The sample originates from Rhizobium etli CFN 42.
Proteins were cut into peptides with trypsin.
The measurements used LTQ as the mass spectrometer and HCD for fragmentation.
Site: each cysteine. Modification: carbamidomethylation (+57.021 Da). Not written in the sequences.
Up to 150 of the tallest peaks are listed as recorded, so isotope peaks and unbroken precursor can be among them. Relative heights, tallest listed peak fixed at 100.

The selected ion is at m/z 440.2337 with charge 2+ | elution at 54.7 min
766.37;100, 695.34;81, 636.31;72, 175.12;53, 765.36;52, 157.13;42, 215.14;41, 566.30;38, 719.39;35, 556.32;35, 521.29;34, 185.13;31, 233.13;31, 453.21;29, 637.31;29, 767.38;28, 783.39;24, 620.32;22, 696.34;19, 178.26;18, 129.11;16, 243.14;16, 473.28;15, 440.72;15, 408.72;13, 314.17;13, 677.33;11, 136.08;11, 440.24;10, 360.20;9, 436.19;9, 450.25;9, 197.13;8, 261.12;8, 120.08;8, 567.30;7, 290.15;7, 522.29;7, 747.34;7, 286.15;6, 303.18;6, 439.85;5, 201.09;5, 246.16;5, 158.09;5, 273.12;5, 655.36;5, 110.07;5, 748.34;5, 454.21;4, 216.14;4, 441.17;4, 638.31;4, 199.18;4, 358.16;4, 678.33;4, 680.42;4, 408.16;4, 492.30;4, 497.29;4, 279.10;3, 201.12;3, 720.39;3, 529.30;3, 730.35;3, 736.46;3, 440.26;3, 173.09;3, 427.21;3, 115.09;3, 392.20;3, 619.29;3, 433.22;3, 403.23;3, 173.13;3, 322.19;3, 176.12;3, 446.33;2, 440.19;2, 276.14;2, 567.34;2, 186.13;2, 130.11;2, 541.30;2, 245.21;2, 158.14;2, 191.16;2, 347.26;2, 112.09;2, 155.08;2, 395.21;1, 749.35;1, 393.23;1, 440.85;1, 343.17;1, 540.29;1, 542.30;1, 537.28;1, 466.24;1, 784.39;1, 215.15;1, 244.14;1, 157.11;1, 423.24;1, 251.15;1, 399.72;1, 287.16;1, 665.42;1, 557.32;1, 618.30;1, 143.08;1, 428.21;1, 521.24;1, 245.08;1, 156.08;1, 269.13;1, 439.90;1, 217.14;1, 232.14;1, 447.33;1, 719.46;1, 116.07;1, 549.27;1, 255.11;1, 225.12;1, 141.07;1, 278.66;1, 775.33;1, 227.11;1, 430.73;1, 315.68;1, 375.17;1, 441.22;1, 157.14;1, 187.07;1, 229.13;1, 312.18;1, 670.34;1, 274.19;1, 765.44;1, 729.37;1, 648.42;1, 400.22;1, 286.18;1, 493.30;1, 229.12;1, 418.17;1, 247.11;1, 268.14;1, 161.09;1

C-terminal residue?
Arginine (R)

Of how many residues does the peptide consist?
7 residues.

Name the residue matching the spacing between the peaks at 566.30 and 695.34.
The spacing comes out at 129.04. That corresponds to glutamate (E), residue mass 129.04.

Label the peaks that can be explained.
175.12 -> y1 +R | 290.15 -> y2 +D | 453.21 -> y3 +Y | 566.30 -> y4 +I | 695.34 -> y5 +E | 766.37 -> y6 +A | 185.13 -> b2 +IA | 314.17 -> b3 +E | 157.11 -> y1-H2O | 158.09 -> y1-NH3 | 273.12 -> y2-NH3 | 436.19 -> y3-NH3 | 549.27 -> y4-NH3 | 677.33 -> y5-H2O | 157.13 -> a2 | 286.18 -> a3 | 440.24 -> precursor++ | 173.09 -> int. AE-CO | 201.09 -> int. AE | 279.10 -> int. YD | 112.09 -> R-NH3 immonium | 136.08 -> Y immonium | 158.14 -> a2 iso1 | 176.12 -> y1 iso1 | 186.13 -> b2 iso1 | 454.21 -> y3 iso1 | 567.30 -> y4 iso1 | 678.33 -> y5-H2O iso1 | 696.34 -> y5 iso1 | 767.38 -> y6 iso1

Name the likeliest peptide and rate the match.
1. IAEIYDR 0.99
Apparently also in the isolation window: IEDAFQR (2+), giving 243.14 -> b2 | 303.18 -> y2 | 358.16 -> b3 | 450.25 -> y3 | 521.29 -> y4 | 636.31 -> y5 | 765.36 -> y6